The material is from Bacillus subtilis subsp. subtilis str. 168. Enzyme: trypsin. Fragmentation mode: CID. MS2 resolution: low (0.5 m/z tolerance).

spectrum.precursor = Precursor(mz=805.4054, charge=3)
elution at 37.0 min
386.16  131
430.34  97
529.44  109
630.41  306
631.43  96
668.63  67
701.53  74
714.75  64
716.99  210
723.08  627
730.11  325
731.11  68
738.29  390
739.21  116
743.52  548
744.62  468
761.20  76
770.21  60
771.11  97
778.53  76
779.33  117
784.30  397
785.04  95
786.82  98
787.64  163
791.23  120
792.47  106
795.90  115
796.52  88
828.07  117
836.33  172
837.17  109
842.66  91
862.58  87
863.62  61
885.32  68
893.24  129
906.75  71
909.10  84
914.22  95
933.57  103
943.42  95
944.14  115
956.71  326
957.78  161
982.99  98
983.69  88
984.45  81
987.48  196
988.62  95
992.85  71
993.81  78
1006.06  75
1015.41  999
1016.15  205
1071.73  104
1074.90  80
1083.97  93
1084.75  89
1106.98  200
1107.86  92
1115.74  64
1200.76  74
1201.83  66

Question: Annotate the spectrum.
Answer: 430.34 (y4) | 529.44 (y5 +V) | 630.41 (y6 +T) | 743.52 (y7 +L) | 842.66 (y8 +V) | 956.71 (y9 +N) | 1071.73 (y10 +D) | 1200.76 (y11 +E) | 714.75 (y13++ +KV) | 771.11 (y14++ +I) | 909.10 (y16++ +M(ox)E) | 1015.41 (y18++ +PD) | 723.08 (y19+++ +H) | 386.16 (b3 +TFH) | 987.48 (b8) | 1115.74 (b9 +K) | 730.11 (b12++ +VED) | 786.82 (b13++ +N) | 836.33 (b14++ +V) | 893.24 (b15++ +L) | 943.42 (b16++ +T) | 738.29 (b19+++ +VAR) | 1006.06 (y18-H2O++) | 631.43 (y6 M+1) | 957.78 (y9 M+1) | 988.62 (b8 M+1) | 1201.83 (y11 M+1)

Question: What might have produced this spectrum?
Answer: {"TFHPDM(ox)EIKVEDNVLTVARPS": "near certain, 99%"}

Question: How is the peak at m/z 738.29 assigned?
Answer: The peak at m/z 738.29 is the ion b19+++, which here means the first 19 residues (TFHPDMEIKVEDNVLTVAR), charge 3+.

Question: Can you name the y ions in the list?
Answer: y4, y5, y6, y7, y8, y9, y10, y11, y13, y14, y16, y18 and y19.

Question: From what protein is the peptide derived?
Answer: Large ribosomal subunit protein uL6 (rplF, P46898), residues 37 to 57.

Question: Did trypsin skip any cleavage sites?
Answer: The number of missed sites is 1: after K9.